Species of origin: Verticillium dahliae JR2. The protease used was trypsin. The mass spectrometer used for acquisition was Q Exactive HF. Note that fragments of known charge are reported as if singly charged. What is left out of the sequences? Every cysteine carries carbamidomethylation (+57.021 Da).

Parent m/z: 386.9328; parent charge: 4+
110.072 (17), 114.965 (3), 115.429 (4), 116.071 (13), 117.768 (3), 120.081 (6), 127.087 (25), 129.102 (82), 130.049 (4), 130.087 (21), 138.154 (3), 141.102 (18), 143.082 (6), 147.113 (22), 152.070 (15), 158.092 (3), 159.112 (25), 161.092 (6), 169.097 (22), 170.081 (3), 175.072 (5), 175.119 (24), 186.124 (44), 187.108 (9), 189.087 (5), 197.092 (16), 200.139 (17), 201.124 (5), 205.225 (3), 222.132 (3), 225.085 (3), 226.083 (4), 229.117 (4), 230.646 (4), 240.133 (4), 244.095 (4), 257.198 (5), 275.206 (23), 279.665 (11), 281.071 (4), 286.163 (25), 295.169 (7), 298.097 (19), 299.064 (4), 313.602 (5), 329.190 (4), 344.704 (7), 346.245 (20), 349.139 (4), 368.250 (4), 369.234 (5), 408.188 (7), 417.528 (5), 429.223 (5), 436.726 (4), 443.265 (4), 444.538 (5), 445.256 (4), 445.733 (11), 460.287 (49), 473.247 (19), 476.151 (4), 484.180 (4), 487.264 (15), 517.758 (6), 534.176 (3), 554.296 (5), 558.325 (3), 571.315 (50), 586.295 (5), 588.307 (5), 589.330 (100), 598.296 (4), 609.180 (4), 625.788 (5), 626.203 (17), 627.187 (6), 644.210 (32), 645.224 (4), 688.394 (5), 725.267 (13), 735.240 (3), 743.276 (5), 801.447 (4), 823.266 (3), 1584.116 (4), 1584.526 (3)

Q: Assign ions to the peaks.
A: [(110.072, "H immonium"), (129.102, "y(1)-H2O"), (130.087, "y(1)-NH3"), (147.113, "y(1)"), (159.112, "int(SV-CO)"), (169.097, "int(SV-H2O)"), (186.124, "a(2)"), (187.108, "int(SV)"), (197.092, "b(2)-NH3"), (200.139, "int(AK)"), (201.124, "int(VE-CO)"), (222.132, "y(4)-NH3 2+"), (226.083, "int(EN-H2O)"), (229.117, "int(VE)"), (230.646, "y(4) 2+"), (244.095, "int(EN)"), (257.198, "y(2)-H2O"), (275.206, "y(2)"), (286.163, "y(5)-H2O 2+"), (295.169, "y(5) 2+"), (298.097, "int(CH)"), (344.704, "y(6) 2+"), (346.245, "y(3)"), (436.726, "y(8)-H2O 2+"), (443.265, "y(4)-NH3"), (444.538, "y(12) 3+"), (445.733, "y(8) 2+"), (460.287, "y(4)"), (517.758, "y(10) 2+"), (571.315, "y(5)-H2O"), (586.295, "y(11) 2+"), (589.330, "y(5)"), (688.394, "y(6)")]

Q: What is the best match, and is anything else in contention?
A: NVCHGSDSVENAKK
Chance of being right: 0.99

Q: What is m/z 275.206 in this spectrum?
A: m/z 275.206 corresponds to y(2), i.e. the last 2 residues (KK), charge 1+.

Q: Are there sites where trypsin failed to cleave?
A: Yes, 1: after K13.

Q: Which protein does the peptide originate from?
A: Nucleoside diphosphate kinase (BJF96_g9368, A0AA44WAW7), residues 193 to 206 (shared; other genes: 1).

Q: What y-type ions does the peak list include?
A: y1, y2, y3, y4, y5, y6, y8, y10, y11 and y12.